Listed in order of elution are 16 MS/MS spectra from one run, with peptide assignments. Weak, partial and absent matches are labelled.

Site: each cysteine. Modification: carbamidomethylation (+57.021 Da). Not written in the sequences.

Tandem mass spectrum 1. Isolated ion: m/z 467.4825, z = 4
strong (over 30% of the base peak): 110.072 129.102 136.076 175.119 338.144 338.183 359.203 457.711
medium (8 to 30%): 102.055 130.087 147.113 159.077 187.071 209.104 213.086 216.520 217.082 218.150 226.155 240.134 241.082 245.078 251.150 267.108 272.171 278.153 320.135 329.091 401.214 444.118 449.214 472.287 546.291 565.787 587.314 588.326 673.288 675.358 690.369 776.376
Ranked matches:
- EE[-18.0106]APKAEPEKTEGAAEAK | very low
- E[-18.0106]EAPKAEPEKTEGAAEAK | very low
- EEAPKAE[-18.0106]PEKTEGAAEAK | very low
Same sequence; the site is what is uncertain.
Fragment assignments for the first candidate: 102.06 = a1; 129.10 = y1-H2O; 130.09 = y1-NH3; 147.11 = y1; 213.09 = a2; 218.15 = y2; 241.08 = b2; 546.29 = y6; 565.79 = y11^2; 776.38 = y8

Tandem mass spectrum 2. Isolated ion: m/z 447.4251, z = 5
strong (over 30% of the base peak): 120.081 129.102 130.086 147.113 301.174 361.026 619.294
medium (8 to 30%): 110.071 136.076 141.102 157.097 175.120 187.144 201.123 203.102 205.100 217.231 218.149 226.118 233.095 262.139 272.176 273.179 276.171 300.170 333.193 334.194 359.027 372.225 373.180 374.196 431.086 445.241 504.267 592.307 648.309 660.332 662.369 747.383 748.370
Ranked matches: no peptide assigned

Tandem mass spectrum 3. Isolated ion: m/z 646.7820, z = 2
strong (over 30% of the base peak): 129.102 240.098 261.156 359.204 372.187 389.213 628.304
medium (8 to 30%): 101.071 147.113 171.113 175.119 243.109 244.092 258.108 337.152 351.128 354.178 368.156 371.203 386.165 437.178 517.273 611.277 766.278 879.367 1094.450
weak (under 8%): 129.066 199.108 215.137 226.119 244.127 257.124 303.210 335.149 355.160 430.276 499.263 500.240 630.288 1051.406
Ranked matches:
- TPSQLSDN[+0.9840]NCR | very low
- TPSQLSDNN[+0.9840]CR | very low
Same sequence; the site is what is uncertain.
Fragment assignments for the first candidate: 101.07 = imm. Q; 171.11 = a2; 175.12 = y1; 199.11 = b2; 335.15 = y2; 766.28 = y6; 879.37 = y7; 1094.45 = y9

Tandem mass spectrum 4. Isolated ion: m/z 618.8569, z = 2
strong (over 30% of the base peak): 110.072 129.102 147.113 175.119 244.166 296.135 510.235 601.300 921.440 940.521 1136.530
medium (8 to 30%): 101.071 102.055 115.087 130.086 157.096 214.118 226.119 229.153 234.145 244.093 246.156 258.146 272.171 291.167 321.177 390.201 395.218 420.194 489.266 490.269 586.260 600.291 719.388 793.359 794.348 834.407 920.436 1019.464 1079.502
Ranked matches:
- THRPPITISSK | moderate
Fragment assignments: 110.07 = imm. H; 129.10 = y1-H2O; 130.09 = y1-NH3; 147.11 = y1; 234.15 = y2; 321.18 = y3; 395.22 = b3

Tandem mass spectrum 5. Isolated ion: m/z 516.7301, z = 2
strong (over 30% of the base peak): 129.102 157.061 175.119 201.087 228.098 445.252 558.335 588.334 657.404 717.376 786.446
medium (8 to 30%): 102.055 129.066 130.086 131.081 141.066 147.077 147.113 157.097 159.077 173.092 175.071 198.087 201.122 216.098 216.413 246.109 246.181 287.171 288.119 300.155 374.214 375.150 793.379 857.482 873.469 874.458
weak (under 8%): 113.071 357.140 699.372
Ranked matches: unknown

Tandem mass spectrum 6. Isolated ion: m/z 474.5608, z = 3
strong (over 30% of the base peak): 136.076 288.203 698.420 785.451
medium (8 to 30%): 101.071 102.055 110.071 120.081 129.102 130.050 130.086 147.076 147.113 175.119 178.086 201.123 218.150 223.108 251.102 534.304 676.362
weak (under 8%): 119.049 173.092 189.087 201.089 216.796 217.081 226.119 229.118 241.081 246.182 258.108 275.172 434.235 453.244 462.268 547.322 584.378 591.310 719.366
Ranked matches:
- RKQN[+0.9840]DVFGEAEQ | very low
Fragment assignments: 101.07 = imm. Q; 102.06 = imm. E; 120.08 = imm. F; 130.05 = y1-NH3; 147.08 = y1; 258.11 = y2-H2O

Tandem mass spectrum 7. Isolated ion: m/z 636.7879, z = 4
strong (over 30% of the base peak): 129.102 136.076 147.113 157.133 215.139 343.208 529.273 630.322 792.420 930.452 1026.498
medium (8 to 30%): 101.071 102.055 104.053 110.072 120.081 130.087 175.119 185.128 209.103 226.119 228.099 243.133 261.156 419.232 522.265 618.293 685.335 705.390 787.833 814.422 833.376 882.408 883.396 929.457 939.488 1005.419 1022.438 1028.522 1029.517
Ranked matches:
- AIAHYEQSAD[-18.0106]YYKGEESNSSANK | very low
- AIAHYEQS[-18.0106]ADYYKGEESNSSANK | very low
Same sequence; the site is what is uncertain.
Fragment assignments for the first candidate: 101.07 = imm. Q; 102.06 = imm. E; 110.07 = imm. H; 129.10 = y1-H2O; 130.09 = y1-NH3; 136.08 = imm. Y; 147.11 = y1; 157.13 = a2; 185.13 = b2; 261.16 = y2; 685.34 = b6; 882.41 = b8-H2O; 883.40 = b8-NH3; 1005.42 = y10-NH3; 1022.44 = y10

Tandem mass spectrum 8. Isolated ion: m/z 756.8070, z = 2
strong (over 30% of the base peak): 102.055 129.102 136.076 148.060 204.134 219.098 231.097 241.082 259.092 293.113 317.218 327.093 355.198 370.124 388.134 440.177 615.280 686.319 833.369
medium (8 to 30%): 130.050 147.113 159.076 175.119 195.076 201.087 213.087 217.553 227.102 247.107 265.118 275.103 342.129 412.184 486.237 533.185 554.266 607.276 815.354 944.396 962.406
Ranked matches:
- EEEYEPEKMEAE | very high
Formula: C63H93N13O28S | Protein match: Microtubule-associated protein 1B (MAP1B, P46821) | Organism: Homo sapiens
Fragment assignments: 102.06 = a1; 130.05 = y1-H2O; 136.08 = imm. Y; 148.06 = y1; 201.09 = y2-H2O; 219.10 = y2; 227.10 = internal EP; 231.10 = a2; 241.08 = b2-H2O; 259.09 = b2; 265.12 = internal EY-CO; 275.10 = internal EY-H2O; 293.11 = internal EY; 355.20 = internal PEK; 370.12 = b3-H2O; 388.13 = b3; 486.24 = internal PEKM; 533.19 = b4-H2O; 607.28 = y5; 615.28 = internal PEKME; 686.32 = internal PEKMEA; 815.35 = y7-H2O; 833.37 = y7; 944.40 = y8-H2O; 962.41 = y8

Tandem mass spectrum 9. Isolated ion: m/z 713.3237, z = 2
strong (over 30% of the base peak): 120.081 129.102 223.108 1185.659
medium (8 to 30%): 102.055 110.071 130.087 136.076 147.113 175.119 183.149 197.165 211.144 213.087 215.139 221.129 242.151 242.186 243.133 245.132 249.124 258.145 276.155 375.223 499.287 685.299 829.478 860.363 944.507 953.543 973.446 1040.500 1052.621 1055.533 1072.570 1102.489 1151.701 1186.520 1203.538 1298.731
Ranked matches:
- KTEEAGDEIETFG | high
Formula: C60H92N14O26 | Protein match: Microtubule-associated protein 2 (MAP2, P11137) | Organism: Homo sapiens
Fragment assignments: 102.06 = imm. E; 120.08 = imm. F; 223.11 = y2; 860.36 = b8; 973.45 = b9; 1102.49 = b10; 1186.52 = b11-NH3; 1203.54 = b11

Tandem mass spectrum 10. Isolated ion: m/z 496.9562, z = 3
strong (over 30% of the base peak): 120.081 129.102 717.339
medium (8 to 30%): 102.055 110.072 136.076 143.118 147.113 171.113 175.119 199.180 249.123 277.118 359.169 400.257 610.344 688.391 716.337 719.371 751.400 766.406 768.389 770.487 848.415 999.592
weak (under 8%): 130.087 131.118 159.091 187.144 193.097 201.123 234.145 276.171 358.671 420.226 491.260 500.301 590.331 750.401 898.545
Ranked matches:
- IGVGYTQTLRPGVK | very high
Formula: C67H113N19O19 | Protein match: Non-selective voltage-gated ion channel VDAC2 (VDAC2, P45880) | Organism: Homo sapiens
Fragment assignments: 129.10 = y1-H2O; 130.09 = y1-NH3; 136.08 = imm. Y; 143.12 = a2; 147.11 = y1; 171.11 = b2; 400.26 = y4; 500.30 = y9^2; 610.34 = y11^2; 688.39 = y13^2; 719.37 = b7; 770.49 = y7; 898.55 = y8; 999.59 = y9

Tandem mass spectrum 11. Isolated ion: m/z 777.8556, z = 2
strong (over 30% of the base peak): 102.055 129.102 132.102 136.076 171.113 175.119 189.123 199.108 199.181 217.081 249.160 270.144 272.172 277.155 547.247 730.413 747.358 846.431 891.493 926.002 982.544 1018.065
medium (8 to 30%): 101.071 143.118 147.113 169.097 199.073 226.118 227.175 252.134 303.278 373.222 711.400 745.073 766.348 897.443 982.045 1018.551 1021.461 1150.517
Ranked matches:
- IYMKN[+0.9840]DPSAESEGL | moderate
Fragment assignments: 102.06 = imm. E; 132.10 = y1; 136.08 = imm. Y; 171.11 = y2-H2O; 189.12 = y2; 249.16 = a2; 277.16 = b2; 766.35 = b6; 1021.46 = b9; 1150.52 = b10

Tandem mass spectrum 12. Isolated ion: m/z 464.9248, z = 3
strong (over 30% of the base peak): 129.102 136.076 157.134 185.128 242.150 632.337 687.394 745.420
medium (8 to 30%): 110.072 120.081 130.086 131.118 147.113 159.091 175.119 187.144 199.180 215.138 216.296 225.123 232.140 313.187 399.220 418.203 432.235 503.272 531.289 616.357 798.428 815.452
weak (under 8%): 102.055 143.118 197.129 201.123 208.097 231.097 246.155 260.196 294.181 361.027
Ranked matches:
- LIEEN[+0.9840]EKYILK | very low
Fragment assignments: 102.06 = imm. E; 129.10 = y1-H2O; 130.09 = y1-NH3; 136.08 = imm. Y; 147.11 = y1; 187.14 = y3^2; 199.18 = a2; 260.20 = y2

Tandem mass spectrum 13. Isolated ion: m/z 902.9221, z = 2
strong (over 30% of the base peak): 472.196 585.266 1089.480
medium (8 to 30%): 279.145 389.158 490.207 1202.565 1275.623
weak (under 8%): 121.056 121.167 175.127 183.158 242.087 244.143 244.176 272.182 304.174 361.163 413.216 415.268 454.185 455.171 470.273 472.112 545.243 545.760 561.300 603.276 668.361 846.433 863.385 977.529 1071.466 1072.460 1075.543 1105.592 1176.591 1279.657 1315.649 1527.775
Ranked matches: no confident match

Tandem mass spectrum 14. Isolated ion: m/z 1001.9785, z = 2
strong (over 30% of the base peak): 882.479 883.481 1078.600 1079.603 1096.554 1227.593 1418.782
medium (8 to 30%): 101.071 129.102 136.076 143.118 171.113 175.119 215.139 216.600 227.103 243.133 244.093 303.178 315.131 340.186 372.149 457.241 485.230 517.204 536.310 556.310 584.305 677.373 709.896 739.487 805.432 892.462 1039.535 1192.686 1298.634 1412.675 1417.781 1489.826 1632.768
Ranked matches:
- LQ[+0.9840]QGYNAMGFSQGGQFLR | high
Formula: C88H131N25O27S | Protein match: Palmitoyl-protein thioesterase 1 (PPT1, P50897) | Organism: Homo sapiens
Fragment assignments: 101.07 = imm. Q; 136.08 = imm. Y; 175.12 = y1; 215.14 = a2; 243.13 = b2; 315.13 = internal Q[+0.9840]QG; 677.37 = y6; 805.43 = y7; 892.46 = y8; 1039.54 = y9; 1096.55 = y10; 1227.59 = y11; 1298.63 = y12; 1412.68 = y13; 1632.77 = y15

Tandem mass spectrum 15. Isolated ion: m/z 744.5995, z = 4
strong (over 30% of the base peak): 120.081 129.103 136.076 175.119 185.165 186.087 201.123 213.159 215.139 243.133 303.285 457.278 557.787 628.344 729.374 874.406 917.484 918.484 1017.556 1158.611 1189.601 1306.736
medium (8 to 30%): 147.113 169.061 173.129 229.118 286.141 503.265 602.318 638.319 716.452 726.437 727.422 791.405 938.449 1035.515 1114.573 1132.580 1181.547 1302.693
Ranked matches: unidentified

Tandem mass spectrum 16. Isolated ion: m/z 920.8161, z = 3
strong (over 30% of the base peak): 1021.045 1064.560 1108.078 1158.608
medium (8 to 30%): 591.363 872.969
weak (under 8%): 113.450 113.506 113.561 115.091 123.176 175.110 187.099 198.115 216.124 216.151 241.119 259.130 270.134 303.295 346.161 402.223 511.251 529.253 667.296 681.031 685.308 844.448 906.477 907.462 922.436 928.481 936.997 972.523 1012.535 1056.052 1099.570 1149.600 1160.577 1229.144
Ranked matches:
- VSTRTSSPAQGAEASVSALRPDLGFVR isolated at M+1 | high
Formula: C117H195N37O40 | Protein match: Plasmolipin (PLLP, Q9Y342) | Organism: Homo sapiens
Fragment assignments: 402.22 = y7^2; 591.36 = y5; 844.45 = y16^2; 872.97 = y17^2; 928.48 = y18-NH3^2; 937.00 = y18^2; 972.52 = y19^2; 1012.54 = y20-NH3^2; 1021.05 = y20^2; 1056.05 = y21-NH3^2; 1064.56 = y21^2; 1099.57 = y22-NH3^2; 1108.08 = y22^2; 1149.60 = y23-H2O^2; 1158.61 = y23^2

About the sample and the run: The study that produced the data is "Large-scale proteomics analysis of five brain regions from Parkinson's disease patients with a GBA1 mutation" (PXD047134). In terms of species, the sample is from Homo sapiens. Sample details: material: brain tissue; clinical group: idiopathic Parkinson's disease. Protease used: trypsin. Data were collected with HCD fragmentation on Q Exactive HF.